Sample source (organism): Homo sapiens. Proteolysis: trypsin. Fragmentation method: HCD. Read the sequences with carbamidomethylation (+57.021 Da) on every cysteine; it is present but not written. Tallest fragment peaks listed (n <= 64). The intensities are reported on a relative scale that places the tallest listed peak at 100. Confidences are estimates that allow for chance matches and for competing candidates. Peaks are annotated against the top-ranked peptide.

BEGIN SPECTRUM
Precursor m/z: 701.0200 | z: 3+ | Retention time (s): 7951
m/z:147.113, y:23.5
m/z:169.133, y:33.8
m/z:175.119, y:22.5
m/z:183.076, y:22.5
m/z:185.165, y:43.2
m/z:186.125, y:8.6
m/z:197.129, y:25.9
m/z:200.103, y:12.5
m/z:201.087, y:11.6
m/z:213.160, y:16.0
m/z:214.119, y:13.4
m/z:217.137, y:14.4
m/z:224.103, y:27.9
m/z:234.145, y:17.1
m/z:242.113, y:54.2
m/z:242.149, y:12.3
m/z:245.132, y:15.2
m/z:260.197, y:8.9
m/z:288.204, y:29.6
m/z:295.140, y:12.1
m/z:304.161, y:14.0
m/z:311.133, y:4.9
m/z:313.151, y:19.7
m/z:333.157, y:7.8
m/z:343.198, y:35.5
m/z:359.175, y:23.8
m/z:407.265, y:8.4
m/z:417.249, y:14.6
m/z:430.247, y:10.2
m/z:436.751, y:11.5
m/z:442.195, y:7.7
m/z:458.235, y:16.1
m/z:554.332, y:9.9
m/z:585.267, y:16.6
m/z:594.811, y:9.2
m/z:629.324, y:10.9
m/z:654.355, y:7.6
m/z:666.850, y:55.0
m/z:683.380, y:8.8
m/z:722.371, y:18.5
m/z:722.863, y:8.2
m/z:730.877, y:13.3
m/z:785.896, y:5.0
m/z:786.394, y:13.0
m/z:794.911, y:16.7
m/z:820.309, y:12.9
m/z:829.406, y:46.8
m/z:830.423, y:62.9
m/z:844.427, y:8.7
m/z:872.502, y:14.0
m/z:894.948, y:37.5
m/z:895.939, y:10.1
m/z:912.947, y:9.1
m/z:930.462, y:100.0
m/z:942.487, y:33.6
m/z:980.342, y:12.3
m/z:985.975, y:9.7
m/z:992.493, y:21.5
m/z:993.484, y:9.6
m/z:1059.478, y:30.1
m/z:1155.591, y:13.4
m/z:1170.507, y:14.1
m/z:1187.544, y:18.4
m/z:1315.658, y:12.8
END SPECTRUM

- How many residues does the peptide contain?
  18 residues long.

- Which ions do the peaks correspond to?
  175.119 (y1), 183.076 (int(AE-H2O)), 200.103 (int(QA)), 201.087 (int(AE)), 214.119 (a2), 224.103 (b2-H2O), 242.113 (b2), 288.204 (y2), 295.140 (b3-H2O), 313.151 (b3), 417.249 (y3), 436.751 (y7 2+), 442.195 (b4), 666.850 (y11 2+), 722.371 (y12-NH3 2+), 730.877 (y12 2+), 785.896 (y13-H2O 2+), 786.394 (y13-NH3 2+), 794.911 (y13 2+), 830.423 (y14 2+), 872.502 (y7), 894.948 (y15 2+), 930.462 (y16 2+), 985.975 (y17-NH3 2+), 1315.658 (y11-NH3)

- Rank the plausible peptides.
  [Acetyl]-AQAEAQQPTFDALRDELR
Assignment confidence: very high
Not ruled out: none in contention

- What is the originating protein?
  Plectin (PLEC, Q15149), residues 1274 to 1291.